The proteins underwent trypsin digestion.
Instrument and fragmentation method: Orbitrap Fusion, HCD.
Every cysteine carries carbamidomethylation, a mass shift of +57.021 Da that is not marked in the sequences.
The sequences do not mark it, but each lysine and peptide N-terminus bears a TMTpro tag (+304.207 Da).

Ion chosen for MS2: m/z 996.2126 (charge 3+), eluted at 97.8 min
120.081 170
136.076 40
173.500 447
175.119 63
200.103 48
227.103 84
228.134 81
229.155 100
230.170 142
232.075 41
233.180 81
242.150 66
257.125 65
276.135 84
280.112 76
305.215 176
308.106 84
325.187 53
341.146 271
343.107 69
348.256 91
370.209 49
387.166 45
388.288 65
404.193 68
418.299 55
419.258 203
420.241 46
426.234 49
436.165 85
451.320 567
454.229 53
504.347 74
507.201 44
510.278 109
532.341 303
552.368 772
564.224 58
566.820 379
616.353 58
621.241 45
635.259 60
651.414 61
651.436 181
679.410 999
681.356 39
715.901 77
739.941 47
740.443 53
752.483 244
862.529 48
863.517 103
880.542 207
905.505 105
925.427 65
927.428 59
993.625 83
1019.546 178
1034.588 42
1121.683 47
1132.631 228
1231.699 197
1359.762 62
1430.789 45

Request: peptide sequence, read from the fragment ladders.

The precursor m/z of 996.2126 at charge 3+ translates to a neutral mass of 2985.616 Da.

y-ion series, C-terminus onward, starting at 19.018 (water plus a proton):
y1 451.320: +432.302 = K(+304.21)
y2 552.368: +101.048 = T
y3 651.436: +99.068 = V
y4 752.483: +101.047 = T
y5 880.542: +128.059 = Q
y6 993.625: +113.083 = L/I
y7 1121.683: +128.058 = Q
From the last y ion to the intact peptide (MH+): 1864.94 = a gap, not read here

Starting from a proton (1.007), the b series reads from the N-terminus:
b1 419.258: +418.251 = N with the terminal +304.21
b2 532.341: +113.083 = L/I
b3 679.410: +147.069 = F
b5 905.505: +226.095 = perhaps E + P (order unknown)
b6 1019.546: +114.041 = N
b7 1132.631: +113.085 = L/I
b8 1231.699: +99.068 = V
b9 1359.762: +128.063 = Q
b10 1430.789: +71.027 = A

Across the two ladders, b 1430.789 to the complement of y 1121.683: 435.16 = a gap, not read here

What the steps support is NLF<gap 226.095>NLVQA<gap 435.16>QLQTVTK; they leave the rest open. Leu and Ile weigh the same, so both are written L.

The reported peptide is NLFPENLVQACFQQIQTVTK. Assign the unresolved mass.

226.095 Da is PE, whose residues add up to 226.095.
435.16 Da is C[Carbamidomethyl]FQ, whose residues add up to 435.158.
The whole peptide comes to 2985.624 Da, against 2985.616 measured.

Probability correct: 0.99
Annotation: 120.081: immonium F, 200.103: internal QA, 227.103: internal PE, 228.134: internal NL, 232.075: internal AC, 242.150: internal QI, 257.125: internal QQ, 276.135: internal FQ, 280.112: internal CF-CO, 305.215: whole tag, 308.106: internal CF, 341.146: internal PEN, 370.209: internal QQI, 404.193: internal FQQ, 419.258: b1, 436.165: internal CFQ, 451.320: y1, 454.229: internal PENL, 504.347: a2, 507.201: internal QACF, 532.341: b2, 552.368: y2, 564.224: internal CFQQ, 651.414: a3, 651.436: y3, 679.410: b3, 681.356: internal PENLVQ, 752.483: y4, 862.529: y5-H2O, 863.517: y5-NH3, 880.542: y5, 905.505: b5, 993.625: y6, 1019.546: b6, 1121.683: y7, 1132.631: b7, 1231.699: b8, 1359.762: b9, 1430.789: b10